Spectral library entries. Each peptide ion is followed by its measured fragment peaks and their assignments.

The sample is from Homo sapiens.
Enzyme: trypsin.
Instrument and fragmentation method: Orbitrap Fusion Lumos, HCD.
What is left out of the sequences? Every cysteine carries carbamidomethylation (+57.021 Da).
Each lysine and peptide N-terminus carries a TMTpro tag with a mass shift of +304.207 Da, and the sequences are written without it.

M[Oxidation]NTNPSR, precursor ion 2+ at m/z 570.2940
175.119	4	y(1)
178.407	3	?
230.170	1	?
276.216	1	?
342.177	4	y(3)-NH3
359.204	2	y(3)
448.284	4	?
456.220	1	y(4)-NH3
473.247	1	y(4)
502.776	11	?
516.281	1	?
524.783	3	?
528.252	1	?
529.290	2	?
538.295	100	a(2)
558.276	1	?
562.782	3	?
688.337	2	y(6)
717.385	4	b(4)-CH4SO
781.383	2	b(4)
843.409	1	?
846.418	2	?
897.421	1	?
903.438	1	?
913.448	4	?
914.445	11	?
915.445	13	?
918.455	7	?
919.459	9	?
920.462	14	?
948.456	1	?
978.443	3	?
979.443	3	?
982.453	2	?
983.457	2	?
984.461	4	?
Confidence in the match: 99%

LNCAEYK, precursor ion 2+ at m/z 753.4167
178.405	34	?
178.412	34	?
230.170	29	?
233.180	11	?
305.215	23	tag ion
388.289	7	?
390.304	22	a(1)
418.299	47	b(1)
451.321	34	y(1)
532.342	21	b(2)
614.384	43	y(2)
664.378	9	a(3)
692.373	19	b(3)
735.415	7	a(4)
743.427	23	y(3)
744.906	17	parent-NH3²⁺
763.410	20	b(4)
770.449	7	?
771.452	9	?
814.464	19	y(4)
864.458	8	a(5)
892.453	56	b(5)
974.494	20	y(5)
1027.520	9	a(6)
1055.515	32	b(6)
1073.525	6	?
1088.536	38	y(6)
1201.621	16	?
1273.655	9	?
1276.664	20	?
1327.673	11	?
1331.680	7	?
1332.691	10	?
1333.685	11	?
1343.699	19	?
1344.694	74	?
1345.692	99	?
1348.702	57	?
1349.704	63	?
1350.709	100	?
Confidence in the match: 99%

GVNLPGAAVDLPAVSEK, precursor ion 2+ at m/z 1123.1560
178.405	13	?
178.412	13	?
230.170	16	?
305.214	12	tag ion
362.236	22	b(1)
433.310	13	a(2)
451.321	33	y(1)
461.305	27	b(2)
511.251	10	int(PGAAVD)
575.348	89	b(3)
580.363	14	y(2)
660.438	34	a(4)
667.396	44	y(3)
688.432	100	b(4)
766.464	12	y(4)
913.544	12	b(7)
914.547	16	?
934.555	58	y(6)
935.557	84	?
984.581	10	b(8)
985.585	18	?
1047.639	21	y(7)
1048.642	37	?
1084.652	14	?
1115.653	13	?
1162.665	8	y(8)
1163.668	18	?
1164.671	19	?
1198.677	16	b(10)
1199.680	33	?
1200.682	37	?
1262.737	10	?
1263.740	11	?
1312.764	24	?
1313.767	27	?
1333.775	8	?
1334.777	11	?
1558.886	34	?
1559.889	65	?
1580.926	8	?
Confidence in the match: 99%